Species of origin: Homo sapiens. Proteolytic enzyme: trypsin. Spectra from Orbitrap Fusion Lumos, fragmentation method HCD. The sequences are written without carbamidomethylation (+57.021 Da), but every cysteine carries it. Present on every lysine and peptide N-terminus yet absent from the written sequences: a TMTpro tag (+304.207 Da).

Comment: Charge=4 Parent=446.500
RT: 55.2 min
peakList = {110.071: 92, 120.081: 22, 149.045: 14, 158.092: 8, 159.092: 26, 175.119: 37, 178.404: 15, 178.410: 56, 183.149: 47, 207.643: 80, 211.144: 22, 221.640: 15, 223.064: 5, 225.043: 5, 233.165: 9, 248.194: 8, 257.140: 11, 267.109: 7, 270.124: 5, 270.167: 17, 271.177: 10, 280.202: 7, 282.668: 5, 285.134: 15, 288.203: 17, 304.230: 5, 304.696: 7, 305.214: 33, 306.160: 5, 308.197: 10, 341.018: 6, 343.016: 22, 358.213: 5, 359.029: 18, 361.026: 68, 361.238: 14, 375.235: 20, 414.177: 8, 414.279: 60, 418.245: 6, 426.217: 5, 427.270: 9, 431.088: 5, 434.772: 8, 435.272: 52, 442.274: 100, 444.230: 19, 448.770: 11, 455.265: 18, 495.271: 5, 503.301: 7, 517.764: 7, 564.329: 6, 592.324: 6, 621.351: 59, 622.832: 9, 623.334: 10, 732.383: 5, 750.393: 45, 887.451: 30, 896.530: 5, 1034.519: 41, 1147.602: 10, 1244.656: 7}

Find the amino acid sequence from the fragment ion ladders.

Charge 4+ and m/z 446.500 put the neutral mass of the precursor at 1781.971 Da.

y ions, from the C-terminus, starting at water plus a proton (19.018):
y1 175.119: +156.101 = R
y2 288.203: +113.084 = L/I
y3 435.272: +147.069 = F
y4 621.351: +186.079 = W
y5 750.393: +129.042 = E
y6 887.451: +137.058 = H
y7 1034.519: +147.068 = F
y8 1147.602: +113.083 = L/I
y9 1244.656: +97.054 = P
Gap between the last y ion and the whole peptide (MH+): 538.32 = maybe A + Y, or F + S, or H + P, after taking off the terminal +304.21; order not shown

b-ion series, N-terminus onward, starting at 1.007 (a proton):
b1 442.274: +441.267 = H with the terminal +304.21
b? 896.530: +454.256 = a stretch of undetermined residues

Given the precursor mass, the b ion at 442.274 and the y ion at 1244.656 break bonds that are 97.06 apart: P

The peptide matched here is HPPIFHEWFLR; its mass is calculated as 1781.969 Da. The ladders do not distinguish L from I.

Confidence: 0.99
Labelled peaks: 110.071 imm H | 120.081 imm F | 158.092 y1-NH3 | 159.092 imm W | 175.119 y1 | 183.149 internal PI-CO | 211.144 internal PI | 221.640 b1++ | 257.140 internal FH-CO | 267.109 internal HE | 270.167 b2++ | 271.177 y2-NH3 | 285.134 internal FH | 288.203 y2 | 305.214 cleaved tag | 308.197 internal PPI | 358.213 internal PIF | 375.235 b4++ | 414.177 internal FHE | 414.279 a1 | 418.245 y3-NH3 | 435.272 y3 | 442.274 b1 | 444.230 y6++ | 448.770 b5++ | 455.265 internal PPIF | 495.271 internal PIFH | 517.764 y7++ | 592.324 internal PPIFH | 621.351 y4 | 622.832 y9++ | 623.334 y9++ iso1 | 732.383 y5-H2O | 750.393 y5 | 887.451 y6 | 896.530 b5 | 1034.519 y7 | 1147.602 y8 | 1244.656 y9